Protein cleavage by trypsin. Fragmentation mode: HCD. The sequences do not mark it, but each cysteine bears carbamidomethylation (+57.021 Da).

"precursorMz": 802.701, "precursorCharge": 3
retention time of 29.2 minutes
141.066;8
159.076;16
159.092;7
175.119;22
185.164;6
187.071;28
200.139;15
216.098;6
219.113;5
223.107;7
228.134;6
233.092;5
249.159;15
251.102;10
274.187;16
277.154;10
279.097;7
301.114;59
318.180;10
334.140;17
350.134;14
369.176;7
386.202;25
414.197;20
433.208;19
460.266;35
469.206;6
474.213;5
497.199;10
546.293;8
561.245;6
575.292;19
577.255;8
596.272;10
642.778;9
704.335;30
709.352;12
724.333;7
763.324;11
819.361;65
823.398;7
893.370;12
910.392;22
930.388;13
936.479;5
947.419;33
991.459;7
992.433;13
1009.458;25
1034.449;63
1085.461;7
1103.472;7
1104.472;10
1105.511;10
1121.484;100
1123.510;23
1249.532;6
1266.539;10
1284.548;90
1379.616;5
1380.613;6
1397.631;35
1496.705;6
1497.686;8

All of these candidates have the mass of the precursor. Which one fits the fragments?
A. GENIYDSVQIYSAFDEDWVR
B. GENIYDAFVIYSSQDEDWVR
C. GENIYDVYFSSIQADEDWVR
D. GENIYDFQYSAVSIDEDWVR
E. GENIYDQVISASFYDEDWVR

Option B, GENIYDAFVIYSSQDEDWVR. Matched b and y ions stand at 10 for A, 22 for B, 10 for C, 10 for D and 10 for E.

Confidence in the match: confident, 99%
Peak labels: a2 (159.08) | imm. W (159.09) | y1 (175.12) | b2 (187.07) | internal-NI-CO (200.14) | internal-SQ (216.10) | internal-AF (219.11) | internal-YS-CO (223.11) | internal-NI (228.13) | internal-YS-H2O (233.09) | internal-IY-CO (249.16) | internal-YS (251.10) | y2 (274.19) | internal-IY (277.15) | internal-YD (279.10) | b3 (301.11) | internal-AFV (318.18) | internal-DAF (334.14) | internal-YDA (350.13) | a4 (386.20) | b4 (414.20) | internal-DAFV (433.21) | y3 (460.27) | y7++ (474.21) | internal-YDAF (497.20) | y9++ (561.25) | y4 (575.29) | b5 (577.26) | y10++ (642.78) | y5 (704.34) | b7 (763.32) | y6 (819.36) | b8-NH3 (893.37) | b8 (910.39) | y7-NH3 (930.39) | y7 (947.42) | b9-NH3 (992.43) | b9 (1009.46) | y8 (1034.45) | y9-H2O (1103.47) | b10-NH3 (1105.51) | y9 (1121.48) | y10-H2O (1266.54) | y10 (1284.55) | y11-H2O (1379.62) | y11-NH3 (1380.61) | y11 (1397.63) | y12 (1496.71)